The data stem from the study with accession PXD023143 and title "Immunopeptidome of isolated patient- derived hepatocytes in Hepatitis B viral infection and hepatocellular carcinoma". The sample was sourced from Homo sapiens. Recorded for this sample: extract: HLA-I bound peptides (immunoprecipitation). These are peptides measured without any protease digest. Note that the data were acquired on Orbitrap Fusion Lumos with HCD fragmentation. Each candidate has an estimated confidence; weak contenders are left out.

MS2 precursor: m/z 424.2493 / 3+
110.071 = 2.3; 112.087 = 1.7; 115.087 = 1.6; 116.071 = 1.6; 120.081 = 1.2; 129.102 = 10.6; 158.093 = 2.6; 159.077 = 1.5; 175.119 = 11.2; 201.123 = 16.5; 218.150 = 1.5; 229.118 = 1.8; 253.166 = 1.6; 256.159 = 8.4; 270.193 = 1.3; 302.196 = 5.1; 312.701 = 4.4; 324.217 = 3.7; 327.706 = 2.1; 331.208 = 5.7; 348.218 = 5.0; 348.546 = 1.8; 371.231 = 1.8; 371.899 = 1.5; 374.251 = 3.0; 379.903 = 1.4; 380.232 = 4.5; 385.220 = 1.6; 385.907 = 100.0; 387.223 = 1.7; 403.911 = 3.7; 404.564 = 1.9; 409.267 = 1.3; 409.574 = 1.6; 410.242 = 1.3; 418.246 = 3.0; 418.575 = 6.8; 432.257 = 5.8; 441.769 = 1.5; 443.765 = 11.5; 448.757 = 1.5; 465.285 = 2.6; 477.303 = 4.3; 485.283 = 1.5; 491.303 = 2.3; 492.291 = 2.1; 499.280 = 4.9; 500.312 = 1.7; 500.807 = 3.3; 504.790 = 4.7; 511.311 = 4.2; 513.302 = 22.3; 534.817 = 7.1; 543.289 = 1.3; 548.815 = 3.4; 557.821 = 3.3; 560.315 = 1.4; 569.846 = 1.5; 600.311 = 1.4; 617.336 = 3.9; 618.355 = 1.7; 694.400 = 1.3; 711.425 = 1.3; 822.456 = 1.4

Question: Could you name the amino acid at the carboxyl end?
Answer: R = arginine.

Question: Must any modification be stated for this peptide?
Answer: The answer is no.

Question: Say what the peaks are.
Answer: 175.119 (y1 +R), 331.208 (y3 +GV), 432.257 (y4 +T), 560.315 (y5 +Q), 617.336 (y6 +G), 387.223 (y7++ +R), 443.765 (y8++ +L), 385.907 (y10+++ +IR), 229.118 (b2 +DI), 385.220 (b3 +R), 327.706 (b5++ +LR), 711.425 (b6 +G), 499.280 (b9++ +QTG), 548.815 (b10++ +V), 158.093 (y1-NH3), 543.289 (y5-NH3), 600.311 (y6-NH3), 513.302 (y9-NH3++), 569.846 (y10-NH3++), 694.400 (b6-NH3), 822.456 (b7-NH3), 201.123 (a2), 418.246 (prec-H2O+++), 418.575 (prec-NH3+++), 112.087 (imm. R-NH3)

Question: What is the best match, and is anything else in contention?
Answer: DIRLRGQTGVR (secure, 99%)